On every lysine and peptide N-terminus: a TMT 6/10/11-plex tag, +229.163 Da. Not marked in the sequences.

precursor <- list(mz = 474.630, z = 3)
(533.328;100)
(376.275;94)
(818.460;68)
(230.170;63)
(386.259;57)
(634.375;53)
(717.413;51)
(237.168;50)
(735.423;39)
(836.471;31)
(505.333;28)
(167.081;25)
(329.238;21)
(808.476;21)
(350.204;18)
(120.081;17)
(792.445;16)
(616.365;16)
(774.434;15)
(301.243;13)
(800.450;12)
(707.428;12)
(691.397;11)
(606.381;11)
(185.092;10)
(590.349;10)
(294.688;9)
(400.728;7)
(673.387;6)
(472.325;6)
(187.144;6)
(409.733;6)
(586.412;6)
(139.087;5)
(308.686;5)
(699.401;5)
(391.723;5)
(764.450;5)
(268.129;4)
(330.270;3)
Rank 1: VGFTTTIPK
Match probability: 99%
Modifications: only the fixed ones; Formula: C61[13C]8H114N12[15N]2O17; Monoisotopic mass: 1420.8695 Da; Explained intensity: 80%; Bonds covered: 8 of 8; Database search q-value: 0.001; Precursor neutral mass: 1420.868 Da; Stretches of unproven order: none
Fragment annotation:
120.08 F immonium
230.17 tag ion
237.17 y2^2
301.24 a1
329.24 b1
376.28 y1
386.26 b2
505.33 a3
533.33 b3
586.41 y3
606.38 a4
616.37 b4-H2O
634.38 b4
707.43 a5
717.41 b5-H2O
735.42 b5
808.48 a6
818.46 b6-H2O
836.47 b6

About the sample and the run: The sample is from Drosophila melanogaster. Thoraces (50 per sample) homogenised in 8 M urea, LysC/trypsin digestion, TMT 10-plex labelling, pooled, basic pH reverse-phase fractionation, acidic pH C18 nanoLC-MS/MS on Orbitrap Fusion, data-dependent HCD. Proteins were cut into peptides with trypsin. The instrument was Orbitrap Fusion, and the fragmentation method was HCD.